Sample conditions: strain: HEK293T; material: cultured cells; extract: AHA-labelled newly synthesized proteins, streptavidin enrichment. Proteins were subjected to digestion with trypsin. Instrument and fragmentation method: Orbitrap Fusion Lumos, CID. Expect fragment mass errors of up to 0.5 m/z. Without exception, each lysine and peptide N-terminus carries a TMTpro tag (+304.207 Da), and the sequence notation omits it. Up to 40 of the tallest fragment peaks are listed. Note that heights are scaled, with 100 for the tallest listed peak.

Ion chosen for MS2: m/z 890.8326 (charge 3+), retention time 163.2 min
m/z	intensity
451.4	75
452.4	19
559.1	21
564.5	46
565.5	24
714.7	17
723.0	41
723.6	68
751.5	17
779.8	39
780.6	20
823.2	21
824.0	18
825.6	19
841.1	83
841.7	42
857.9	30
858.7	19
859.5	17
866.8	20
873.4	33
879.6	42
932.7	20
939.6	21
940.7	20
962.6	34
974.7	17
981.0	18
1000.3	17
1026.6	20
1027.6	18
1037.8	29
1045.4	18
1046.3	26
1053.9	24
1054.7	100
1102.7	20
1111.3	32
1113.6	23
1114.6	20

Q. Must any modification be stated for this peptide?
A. No reportable modification.

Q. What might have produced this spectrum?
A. FLSVSFMSQLLSSNNFLK
Reliability: very high

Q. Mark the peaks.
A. 451.4 [y1]; 564.5 [y2]; 825.6 [y4]; 939.6 [y5]; 1026.6 [y6]; 1113.6 [y7]; 751.5 [b4]; 559.1 [b7++]; 723.0 [b10++]; 779.8 [b11++]; 823.2 [b12++]; 866.8 [b13++]; 1114.6 [y7 isotope]

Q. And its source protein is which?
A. HEAT repeat-containing protein 1 (HEATR1, Q9H583), residues 1515 to 1532.

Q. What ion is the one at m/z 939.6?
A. Ion: y5. m/z: 939.6. Corresponds to the last 5 residues (NNFLK), charge 1+.

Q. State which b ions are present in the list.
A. b4, b7, b10, b11, b12 and b13.

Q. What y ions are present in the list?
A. y1, y2, y4, y5, y6 and y7.